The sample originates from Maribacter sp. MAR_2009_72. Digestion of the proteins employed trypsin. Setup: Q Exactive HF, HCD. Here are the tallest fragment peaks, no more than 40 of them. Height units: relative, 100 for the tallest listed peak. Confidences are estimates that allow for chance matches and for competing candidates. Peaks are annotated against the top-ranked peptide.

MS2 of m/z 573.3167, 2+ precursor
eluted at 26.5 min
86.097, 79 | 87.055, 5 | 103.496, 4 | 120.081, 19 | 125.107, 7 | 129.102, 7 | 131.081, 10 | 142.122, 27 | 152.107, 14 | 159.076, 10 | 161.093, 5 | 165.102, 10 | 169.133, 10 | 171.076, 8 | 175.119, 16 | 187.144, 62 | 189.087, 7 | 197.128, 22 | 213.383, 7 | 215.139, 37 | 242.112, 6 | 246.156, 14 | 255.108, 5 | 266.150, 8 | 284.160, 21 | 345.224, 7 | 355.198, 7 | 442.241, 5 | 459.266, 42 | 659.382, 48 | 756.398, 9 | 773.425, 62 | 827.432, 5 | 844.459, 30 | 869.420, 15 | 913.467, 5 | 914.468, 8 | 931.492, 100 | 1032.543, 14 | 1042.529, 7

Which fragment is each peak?
175.12 is y1; 246.16 is y2; 345.22 is y3; 459.27 is y4; 659.38 is y6; 773.43 is y7; 844.46 is y8; 931.49 is y9; 1032.54 is y10; 215.14 is b2; 442.24 is y4-NH3; 756.40 is y7-NH3; 827.43 is y8-NH3; 914.47 is y9-NH3; 197.13 is b2-H2O; 284.16 is b3-H2O; 355.20 is b4-H2O; 187.14 is a2; 131.08 is internal SA-CO; 159.08 is internal SA; 161.09 is internal TS-CO; 171.08 is internal TS-H2O; 189.09 is internal TS; 86.10 is imm(L/I); 87.06 is imm(N)

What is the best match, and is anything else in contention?
LTSANSINVAR
P(correct): 99%

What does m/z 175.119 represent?
The ion y1 accounts for m/z 175.119: the last residue (R), charge 1+.

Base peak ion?
m/z 931.492: y9, the last 9 residues (SANSINVAR), charge 1+.

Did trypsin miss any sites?
Zero.